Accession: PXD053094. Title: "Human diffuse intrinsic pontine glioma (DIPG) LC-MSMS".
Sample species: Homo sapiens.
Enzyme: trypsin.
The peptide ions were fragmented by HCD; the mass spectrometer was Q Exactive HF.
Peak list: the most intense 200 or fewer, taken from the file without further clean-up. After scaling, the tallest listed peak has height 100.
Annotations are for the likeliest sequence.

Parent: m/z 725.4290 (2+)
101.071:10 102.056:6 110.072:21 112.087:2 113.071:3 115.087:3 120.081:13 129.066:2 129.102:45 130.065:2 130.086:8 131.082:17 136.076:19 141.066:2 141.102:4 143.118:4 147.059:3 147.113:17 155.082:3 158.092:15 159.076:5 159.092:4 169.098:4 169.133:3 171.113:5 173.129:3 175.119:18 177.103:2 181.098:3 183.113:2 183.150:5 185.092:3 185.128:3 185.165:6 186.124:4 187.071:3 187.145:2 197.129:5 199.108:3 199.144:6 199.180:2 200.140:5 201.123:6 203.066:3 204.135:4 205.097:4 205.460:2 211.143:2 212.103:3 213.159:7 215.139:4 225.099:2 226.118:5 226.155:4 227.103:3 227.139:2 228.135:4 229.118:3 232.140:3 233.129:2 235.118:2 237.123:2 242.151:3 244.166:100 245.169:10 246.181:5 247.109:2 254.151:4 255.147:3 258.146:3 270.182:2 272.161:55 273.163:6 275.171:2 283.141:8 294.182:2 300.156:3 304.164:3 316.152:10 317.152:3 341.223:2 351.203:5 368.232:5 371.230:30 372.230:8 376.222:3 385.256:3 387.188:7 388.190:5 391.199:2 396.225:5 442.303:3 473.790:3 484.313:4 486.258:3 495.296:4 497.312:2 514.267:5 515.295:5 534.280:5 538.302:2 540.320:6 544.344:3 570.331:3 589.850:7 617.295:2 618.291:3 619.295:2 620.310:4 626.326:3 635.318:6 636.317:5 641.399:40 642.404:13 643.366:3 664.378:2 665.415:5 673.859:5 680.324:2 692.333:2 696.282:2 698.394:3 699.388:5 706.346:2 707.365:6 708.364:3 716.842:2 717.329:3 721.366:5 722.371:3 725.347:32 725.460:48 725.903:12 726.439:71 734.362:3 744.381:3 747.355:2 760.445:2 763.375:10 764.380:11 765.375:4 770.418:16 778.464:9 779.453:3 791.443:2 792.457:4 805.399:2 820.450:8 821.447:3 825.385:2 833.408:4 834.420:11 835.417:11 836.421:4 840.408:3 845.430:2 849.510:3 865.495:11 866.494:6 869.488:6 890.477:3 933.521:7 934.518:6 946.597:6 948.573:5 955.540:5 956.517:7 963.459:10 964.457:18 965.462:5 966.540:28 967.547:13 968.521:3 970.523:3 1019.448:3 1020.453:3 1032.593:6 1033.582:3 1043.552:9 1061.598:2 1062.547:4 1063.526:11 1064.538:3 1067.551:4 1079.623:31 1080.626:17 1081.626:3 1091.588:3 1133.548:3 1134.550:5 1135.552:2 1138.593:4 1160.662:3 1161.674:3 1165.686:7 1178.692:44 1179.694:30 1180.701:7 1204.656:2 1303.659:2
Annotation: 244.166: a2, 272.161: b2, 129.102: y1-H2O, 1178.692: y11, 641.399: y6, 1079.623: y10, 1179.694: y11 isotope, 371.230: b3, 966.540: y9, 110.072: imm H, 1080.626: y10 isotope, 147.113: y1, 131.082: a1, 967.547: y9 isotope, 642.404: y6 isotope, 865.495: y8, 245.169: a2 isotope, 101.071: imm Q, 778.464: y7, 372.230: b3 isotope, 283.141: PGQ internal, 130.086: y1-NH3, 1180.701: y11 2nd isotope, 213.159: IV internal, 589.850: y11++, 866.494: y8 isotope, 540.320: y10++, 273.163: b2 isotope, 185.165: IV-CO internal, 246.181: y2, 159.076: b1, 197.129: IT-H2O internal, 396.225: b7-H2O++, 495.296: PGQIV internal, 215.139: IT internal, 484.313: b4, 254.151: b2-H2O, 1081.626: y10 2nd isotope, 1091.588: b10, 1161.674: y11-NH3, 643.366: b12-H2O++, 242.151: QI internal, 544.344: y5, 155.082: PG internal, 187.145: IT-CO internal, 235.118: HP internal, 225.099: SH internal, 791.443: b7-H2O
Candidate peptides:
#1 [+57.0215]-TIVITSHPGQIVK (prob. 0.65)
Neutral mass: 1448.843 Da